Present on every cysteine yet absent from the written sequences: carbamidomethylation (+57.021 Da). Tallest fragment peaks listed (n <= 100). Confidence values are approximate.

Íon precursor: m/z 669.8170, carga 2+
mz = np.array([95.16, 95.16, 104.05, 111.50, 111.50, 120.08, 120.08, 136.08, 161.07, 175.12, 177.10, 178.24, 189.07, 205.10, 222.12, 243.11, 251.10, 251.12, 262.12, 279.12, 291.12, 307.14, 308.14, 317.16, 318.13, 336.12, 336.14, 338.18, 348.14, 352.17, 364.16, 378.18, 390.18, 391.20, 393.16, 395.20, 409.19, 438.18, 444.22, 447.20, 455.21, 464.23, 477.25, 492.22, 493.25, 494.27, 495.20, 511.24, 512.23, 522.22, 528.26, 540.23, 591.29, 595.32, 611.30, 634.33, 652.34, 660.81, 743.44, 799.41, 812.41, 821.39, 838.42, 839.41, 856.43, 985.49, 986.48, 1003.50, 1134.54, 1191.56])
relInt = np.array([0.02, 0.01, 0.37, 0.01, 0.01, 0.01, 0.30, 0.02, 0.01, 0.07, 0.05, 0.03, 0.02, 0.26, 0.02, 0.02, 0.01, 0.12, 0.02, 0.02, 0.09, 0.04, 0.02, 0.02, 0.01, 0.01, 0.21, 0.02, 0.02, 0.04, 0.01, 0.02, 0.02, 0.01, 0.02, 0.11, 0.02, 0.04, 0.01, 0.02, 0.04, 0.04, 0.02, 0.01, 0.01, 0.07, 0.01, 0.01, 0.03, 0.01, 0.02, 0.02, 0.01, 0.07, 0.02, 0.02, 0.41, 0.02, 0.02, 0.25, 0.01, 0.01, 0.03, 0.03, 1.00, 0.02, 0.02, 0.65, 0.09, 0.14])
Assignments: 175.12 [y1 +R] | 338.18 [y2 +Y] | 395.20 [y3 +G] | 494.27 [y4 +V] | 595.32 [y5 +T] | 652.34 [y6 +G] | 799.41 [y7 +F] | 856.43 [y8 +G] | 1003.50 [y9 +F] | 1134.54 [y10 +M] | 1191.56 [y11 +G] | 205.10 [b2 +FG] | 336.14 [b3 +M] | 540.23 [b5 +FG] | 378.18 [y3-NH3] | 477.25 [y4-NH3] | 634.33 [y6-H2O] | 391.20 [y7-H2O++] | 838.42 [y8-H2O] | 839.41 [y8-NH3] | 985.49 [y9-H2O] | 493.25 [y9-H2O++] | 318.13 [b3-H2O] | 522.22 [b5-H2O] | 177.10 [a2] | 308.14 [a3] | 512.23 [a5] | 660.81 [prec-H2O++] | 161.07 [int GM-CO] | 189.07 [int GM] | 251.12 [int MF-CO] | 262.12 [int GFG] | 279.12 [int MF] | 352.17 [int FGF] | 393.16 [int GMFG] | 409.19 [int FGFG] | 104.05 [imm(M)] | 120.08 [imm(F)] | 136.08 [imm(Y)]
Interpretation: FGMFGFGTVGYR (prob. 99%)
Modified residues: none; Molecular formula: C64H87N15O15S; Calculated mass: 1337.6227 Da; Precursor mass error: -2.4 ppm; Precursor neutral mass: 1337.619 Da; Residues whose order the peaks leave open: none

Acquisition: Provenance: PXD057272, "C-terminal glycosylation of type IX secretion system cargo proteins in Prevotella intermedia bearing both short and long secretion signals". The sample under study is from Prevotella intermedia ATCC 25611 = DSM 20706. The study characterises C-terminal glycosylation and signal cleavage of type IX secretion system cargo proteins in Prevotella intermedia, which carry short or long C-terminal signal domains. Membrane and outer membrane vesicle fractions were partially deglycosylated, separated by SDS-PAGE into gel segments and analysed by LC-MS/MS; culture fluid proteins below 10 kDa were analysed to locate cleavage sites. Recorded for this sample: strain: ATCC 25611; medium: brain-heart infusion and tryptic soy broth with hemin, vitamin K and cysteine; time: 24 h growth. Digestion was done with trypsin. Spectra from Orbitrap Fusion Lumos, fragmentation method HCD.